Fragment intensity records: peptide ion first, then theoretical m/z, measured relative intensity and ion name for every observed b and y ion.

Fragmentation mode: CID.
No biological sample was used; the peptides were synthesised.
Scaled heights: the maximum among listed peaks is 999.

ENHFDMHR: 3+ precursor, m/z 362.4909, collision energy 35
	156.593: 24 y2²⁺
	175.119: 67 y1
	191.079: 1 b3²⁺
	222.113: 999 y3²⁺
	244.093: 17 b2
	264.614: 7 b4²⁺
	279.626: 20 y4²⁺
	312.178: 204 y2
	322.127: 10 b5²⁺
	353.160: 171 y5²⁺
	381.152: 11 b3
	387.647: 3 b6²⁺
	421.690: 86 y6²⁺
	443.218: 34 y3
	456.177: 44 b7²⁺
	478.711: 19 y7²⁺
	528.220: 10 b4
	558.245: 3 y4
	643.247: 86 b5
	705.314: 2 y5
	774.288: 2 b6

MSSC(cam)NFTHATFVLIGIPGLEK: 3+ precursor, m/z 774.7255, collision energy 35
	272.160: 22 y5²⁺
	276.155: 5 y2
	306.112: 3 b3
	357.213: 6 y7²⁺
	389.239: 9 y3
	446.261: 78 y4
	466.142: 10 b4
	470.297: 16 y9²⁺
	483.184: 14 b8²⁺
	518.702: 12 b9²⁺
	519.832: 25 y10²⁺
	543.314: 425 y5
	580.185: 15 b5
	593.366: 46 y11²⁺
	642.760: 82 b11²⁺
	656.398: 348 y6
	679.408: 114 y13²⁺
	692.295: 328 b12²⁺
	713.419: 999 y7
	727.254: 62 b6
	747.938: 198 y14²⁺
	748.837: 677 b13²⁺
	798.461: 19 y15²⁺
	805.379: 534 b14²⁺
	826.503: 334 y8
	828.302: 36 b7
	833.889: 484 b15²⁺
	890.431: 370 b16²⁺
	939.587: 167 y9
	967.469: 10 b18²⁺
	1038.656: 49 y10
	1096.064: 9 y20²⁺
	1137.445: 12 b10
	1284.514: 9 b11
	1286.772: 11 y12
	1383.582: 12 b12

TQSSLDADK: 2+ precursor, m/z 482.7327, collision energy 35
	147.113: 27 y1
	230.114: 316 b2
	262.140: 14 y2
	281.148: 4 y5²⁺
	317.146: 39 b3
	333.177: 51 y3
	368.180: 40 y7²⁺
	404.178: 22 b4
	432.209: 49 y8²⁺
	448.204: 92 y4
	517.262: 59 b5
	561.288: 61 y5
	632.289: 41 b6
	648.320: 118 y6
	703.326: 24 b7
	735.352: 999 y7
	818.353: 53 b8
	863.411: 2 y8

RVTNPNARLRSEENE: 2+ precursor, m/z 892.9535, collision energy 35
	256.177: 2 b2
	262.103: 2 y2
	357.224: 5 b3
	455.254: 3 b8²⁺
	471.267: 69 b4
	516.757: 5 y8²⁺
	568.320: 104 b5
	589.847: 237 b10²⁺
	607.221: 6 y5
	633.363: 71 b11²⁺
	657.823: 15 y11²⁺
	682.363: 83 b6
	697.884: 269 b12²⁺
	714.845: 9 y12²⁺
	753.400: 51 b7
	762.406: 407 b13²⁺
	763.322: 90 y6
	765.369: 28 y13²⁺
	814.903: 90 y14²⁺
	819.427: 999 b14²⁺
	876.406: 325 y7
	909.501: 11 b8
	1022.585: 26 b9
	1032.507: 9 y8
	1103.544: 33 y9
	1265.719: 3 b11
	1314.640: 72 y11
	1428.683: 9 y12
	1529.730: 5 y13
	1628.799: 3 y14

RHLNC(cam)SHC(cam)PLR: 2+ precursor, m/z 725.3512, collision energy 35
	288.203: 32 y2
	294.167: 113 b2
	341.166: 33 b5²⁺
	385.192: 314 y6²⁺
	385.256: 314 y3
	453.212: 18 b7²⁺
	521.294: 68 b4
	522.229: 32 y8²⁺
	545.286: 290 y4
	578.771: 97 y9²⁺
	581.753: 32 b9²⁺
	638.295: 405 b10²⁺
	647.301: 999 y10²⁺
	681.325: 165 b5
	682.345: 414 y5
	768.357: 89 b6
	769.377: 135 y6
	905.416: 518 b7
	929.408: 269 y7
	1043.451: 500 y8
	1065.447: 470 b8
	1156.535: 598 y9
	1275.583: 499 b10
	1293.594: 945 y10

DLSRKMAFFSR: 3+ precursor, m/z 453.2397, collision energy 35
	175.119: 755 y1
	205.113: 11 y3²⁺
	229.118: 999 b2
	236.629: 7 b4²⁺
	262.151: 240 y2
	278.648: 101 y4²⁺
	300.677: 50 b5²⁺
	314.166: 466 y5²⁺
	316.150: 66 b3
	366.197: 315 b6²⁺
	379.686: 126 y6²⁺
	401.716: 292 b7²⁺
	409.219: 766 y3
	472.251: 49 b4
	475.250: 77 b8²⁺
	521.784: 78 y8²⁺
	548.784: 146 b9²⁺
	556.288: 720 y4
	592.300: 38 b10²⁺
	600.346: 321 b5
	621.842: 31 y10²⁺
	627.325: 972 y5
	731.387: 280 b6
	758.365: 82 y6
	802.424: 26 b7
	886.460: 13 y7
	949.492: 4 b8
	1096.561: 1 b9

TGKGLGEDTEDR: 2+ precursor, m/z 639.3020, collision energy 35
	287.171: 84 b3
	290.146: 168 y2
	322.174: 4 b7²⁺
	344.193: 85 b4
	379.688: 6 b8²⁺
	411.167: 5 y7²⁺
	419.188: 29 y3
	430.211: 13 b9²⁺
	457.277: 337 b5
	496.220: 44 y9²⁺
	514.298: 57 b6
	520.236: 401 y4
	552.246: 38 b11²⁺
	560.267: 713 y10²⁺
	588.778: 151 y11²⁺
	635.263: 10 y5
	643.341: 6 b7
	758.368: 216 b8
	764.306: 119 y6
	821.327: 977 y7
	859.416: 18 b9
	934.411: 258 y8
	988.458: 175 b10
	991.433: 999 y9
	1103.485: 202 b11
	1119.528: 7 y10
	1176.549: 3 y11

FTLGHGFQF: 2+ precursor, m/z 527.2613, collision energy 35
	166.086: 235 y1
	249.123: 193 b2
	294.145: 140 y2
	307.158: 1 b6²⁺
	318.150: 7 y5²⁺
	362.207: 68 b3
	380.692: 13 b7²⁺
	403.203: 100 y7²⁺
	419.229: 16 b4
	441.213: 11 y3
	444.722: 999 b8²⁺
	453.727: 61 y8²⁺
	498.235: 50 y4
	556.288: 78 b5
	613.309: 31 b6
	635.294: 19 y5
	692.315: 180 y6
	760.378: 346 b7
	805.399: 412 y7
	888.436: 820 b8
	906.447: 60 y8

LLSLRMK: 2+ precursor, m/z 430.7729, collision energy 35
	147.113: 23 y1
	227.175: 168 b2
	274.173: 2 y4²⁺
	278.153: 18 y2
	292.200: 3 b5²⁺
	314.207: 39 b3
	317.689: 137 y5²⁺
	357.720: 22 b6²⁺
	374.231: 147 y6²⁺
	434.254: 7 y3
	547.338: 71 y4
	583.393: 29 b5
	634.370: 999 y5
	714.433: 47 b6
	747.455: 61 y6

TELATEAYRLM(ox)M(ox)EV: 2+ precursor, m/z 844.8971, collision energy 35
	247.129: 3 y2
	344.182: 63 b3
	394.164: 214 y3
	415.219: 56 b4
	487.228: 4 y7²⁺
	516.266: 48 b5
	518.259: 4 b9²⁺
	541.200: 323 y4
	587.268: 14 y9²⁺
	637.791: 21 y10²⁺
	645.309: 78 b6
	648.319: 40 b11²⁺
	654.284: 395 y5
	673.310: 15 y11²⁺
	716.346: 121 b7
	721.836: 279 b12²⁺
	729.852: 167 y12²⁺
	786.358: 999 b13²⁺
	794.373: 10 y13²⁺
	810.385: 620 y6
	879.409: 131 b8
	973.448: 450 y7
	1035.510: 710 b9
	1044.485: 371 y8
	1148.595: 630 b10
	1173.528: 197 y9
	1274.576: 191 y10
	1295.630: 500 b11
	1345.613: 113 y11
	1442.665: 96 b12
	1458.697: 27 y12
	1587.739: 1 y13

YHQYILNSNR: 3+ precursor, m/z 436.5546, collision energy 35
	145.085: 1 y2²⁺
	175.119: 33 y1
	188.601: 4 y3²⁺
	215.098: 13 b3²⁺
	245.622: 61 y4²⁺
	289.162: 30 y2
	296.629: 9 b4²⁺
	301.130: 26 b2
	302.164: 193 y5²⁺
	353.171: 264 b5²⁺
	376.194: 147 y3
	409.713: 999 b6²⁺
	429.188: 22 b3
	466.735: 123 b7²⁺
	490.237: 625 y4
	504.267: 11 y8²⁺
	510.251: 34 b8²⁺
	567.272: 10 b9²⁺
	592.251: 118 b4
	603.321: 240 y5
	705.336: 309 b5
	716.405: 5 y6
	818.420: 55 b6
	879.468: 1 y7
	932.462: 2 b7
	1007.527: 1 y8

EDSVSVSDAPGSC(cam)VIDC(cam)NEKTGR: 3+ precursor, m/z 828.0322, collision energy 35
	245.077: 5 b2
	332.109: 16 b3
	333.188: 7 y3
	352.688: 7 y6²⁺
	431.177: 22 b4
	432.703: 18 y7²⁺
	461.283: 7 y4
	490.217: 9 y8²⁺
	518.209: 25 b5
	546.759: 3 y9²⁺
	590.326: 4 y5
	596.293: 3 y10²⁺
	617.278: 30 b6
	676.308: 14 y11²⁺
	704.310: 19 b7
	704.369: 19 y6
	719.824: 19 y12²⁺
	748.335: 21 y13²⁺
	796.861: 388 y14²⁺
	819.337: 95 b8
	832.380: 25 y15²⁺
	864.399: 14 y7
	889.893: 234 y16²⁺
	890.374: 234 b9
	933.409: 999 y17²⁺
	979.426: 12 y8
	982.944: 235 y18²⁺
	987.427: 1 b10
	1026.460: 646 y19²⁺
	1044.448: 3 b11
	1075.994: 18 y20²⁺
	1092.510: 11 y9
	1119.510: 61 y21²⁺
	1125.978: 4 b21²⁺
	1131.480: 1 b12
	1154.489: 3 b22²⁺
	1177.023: 3 y22²⁺
	1191.579: 3 y10
	1291.511: 1 b13
	1351.609: 3 y11
	1390.579: 1 b14
	1495.663: 2 y13
	1592.716: 1 y14
	1618.690: 1 b16

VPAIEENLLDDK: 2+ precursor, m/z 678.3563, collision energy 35
	197.128: 12 b2
	262.140: 77 y2
	268.166: 43 b3
	359.193: 6 y6²⁺
	377.167: 65 y3
	381.250: 35 b4
	423.714: 1 y7²⁺
	488.235: 2 y8²⁺
	490.251: 50 y4
	510.292: 31 b5
	580.296: 5 y10²⁺
	603.335: 24 y5
	628.822: 999 y11²⁺
	639.335: 20 b6
	717.378: 60 y6
	753.378: 16 b7
	846.420: 116 y7
	866.462: 27 b8
	975.463: 303 y8
	979.546: 27 b9
	1088.547: 154 y9
	1094.573: 87 b10
	1159.584: 183 y10
	1209.600: 26 b11
	1256.637: 29 y11